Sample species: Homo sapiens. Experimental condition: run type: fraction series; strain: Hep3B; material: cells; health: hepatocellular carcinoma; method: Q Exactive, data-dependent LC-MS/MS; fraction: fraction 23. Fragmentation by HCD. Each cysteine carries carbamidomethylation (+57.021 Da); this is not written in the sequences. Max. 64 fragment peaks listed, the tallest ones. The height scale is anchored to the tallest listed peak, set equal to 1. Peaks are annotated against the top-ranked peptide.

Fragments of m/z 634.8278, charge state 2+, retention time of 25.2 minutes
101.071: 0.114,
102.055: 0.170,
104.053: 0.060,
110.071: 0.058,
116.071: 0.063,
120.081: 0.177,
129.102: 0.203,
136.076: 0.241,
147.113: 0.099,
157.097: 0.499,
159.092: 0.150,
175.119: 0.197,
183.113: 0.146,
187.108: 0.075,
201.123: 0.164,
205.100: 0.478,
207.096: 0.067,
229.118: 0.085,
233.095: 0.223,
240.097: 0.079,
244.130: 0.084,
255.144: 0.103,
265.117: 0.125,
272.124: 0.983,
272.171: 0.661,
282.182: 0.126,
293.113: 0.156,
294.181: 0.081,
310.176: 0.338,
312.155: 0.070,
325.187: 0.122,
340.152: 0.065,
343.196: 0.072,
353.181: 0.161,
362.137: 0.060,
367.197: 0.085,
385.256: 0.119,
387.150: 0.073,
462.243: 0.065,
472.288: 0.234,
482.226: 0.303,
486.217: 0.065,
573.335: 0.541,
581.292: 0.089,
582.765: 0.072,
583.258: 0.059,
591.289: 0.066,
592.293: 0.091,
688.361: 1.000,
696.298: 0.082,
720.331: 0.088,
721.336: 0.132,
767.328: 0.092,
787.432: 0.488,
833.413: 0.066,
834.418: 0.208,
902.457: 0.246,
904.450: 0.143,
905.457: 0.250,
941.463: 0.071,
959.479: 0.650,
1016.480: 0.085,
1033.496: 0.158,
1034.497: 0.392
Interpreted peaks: y6 (688.361), int. VGD (272.124), y2 (272.171), y9 (959.479), y5 (573.335), int. VG (157.097), y7 (787.432), b3 (310.176), b5 (482.226), y8 (902.457), y4 (472.288), int. VG-CO (129.102), y1 (175.119), int. SL (201.123), a2 (183.113), a3 (282.182), y3 (385.256), Q immonium (101.071), y2-NH3 (255.144), b6 (581.292), b4 (367.197), int. GDVD (387.150), y9-H2O (941.463)
Proposed peptide: (-17.03)-QVVGDVDTSLPR (confidence 0.99)
Modifications: cyclisation to pyroglutamate on the N-terminus
Formula: C54H89N15O20
Calculated mass: 1267.6408 Da
Share of listed intensity explained: 59%
Cleavages seen: 9 of 11
Source protein: 116 kDa U5 small nuclear ribonucleoprotein component (EFTUD2, Q15029)
Location: 383-394
Stretches of unproven order: Q1-V3
Further peaks fit a co-eluting peptide: TMEALEETWR (2+), giving b2 (233.095), b3 (362.137), y3 (462.243), y4 (591.289), y5 (720.331), y6 (833.413), y7 (904.450), y8 (1033.496)